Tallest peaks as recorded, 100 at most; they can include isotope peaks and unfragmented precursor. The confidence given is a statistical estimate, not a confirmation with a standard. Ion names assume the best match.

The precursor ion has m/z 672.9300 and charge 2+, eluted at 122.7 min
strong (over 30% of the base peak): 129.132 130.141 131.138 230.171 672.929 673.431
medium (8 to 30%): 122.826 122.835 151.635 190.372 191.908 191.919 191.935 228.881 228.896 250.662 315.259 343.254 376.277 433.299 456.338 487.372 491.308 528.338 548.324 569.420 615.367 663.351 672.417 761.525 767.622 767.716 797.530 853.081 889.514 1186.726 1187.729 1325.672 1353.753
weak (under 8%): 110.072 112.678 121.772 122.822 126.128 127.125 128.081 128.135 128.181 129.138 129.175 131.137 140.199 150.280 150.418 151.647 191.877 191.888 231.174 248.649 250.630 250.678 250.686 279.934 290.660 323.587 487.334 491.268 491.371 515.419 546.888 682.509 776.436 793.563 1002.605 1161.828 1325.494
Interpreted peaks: y1 (376.277) | y2 (433.299) | y3 (548.324) | y4 (663.351) | y5 (776.436) | y6 (889.514) | y7 (1002.605) | b1 (343.254) | b2 (456.338) | b3 (569.420) | b4 (682.509) | b5 (797.530) | a1 (315.259) | parent(2+) (672.929) | whole tag (230.171) | tag reporter (126.128) | tag reporter (127.125) | tag reporter (128.135) | tag reporter (129.132) | tag reporter (129.138) | tag reporter (130.141) | tag reporter (131.137) | tag reporter (131.138) | whole tag isotope (231.174) | parent(2+) isotope (673.431)
Hits:
1) [TMT6plex]-IILLN[Deamidated]DGK[TMT6plex] | firm
Elemental formula: C56[13C]8H111N11[15N]2O17; Mass error: +1.8 ppm; Bond coverage: 7 of 7; From protein: Energy-coupling factor ABC transporter ATP-binding protein (BWR10_11810, A0A0E3CPI7); Neutral mass: 1343.845 Da

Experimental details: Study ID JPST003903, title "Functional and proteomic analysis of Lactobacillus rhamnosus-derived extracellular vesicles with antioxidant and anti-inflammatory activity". The sample derives from Lacticaseibacillus rhamnosus. Sample details: strain: BS-Pro-8 (KCTC 15876BP); material: bacterial vesicles (extracellular vesicles and cell-derived vesicles, pooled); method: TMT 6-plex, nano-LC C18, Orbitrap Exploris 480; tmt channels: extracellular vesicles and cell-derived vesicles. For digestion, trypsin was used. Frag. method: HCD.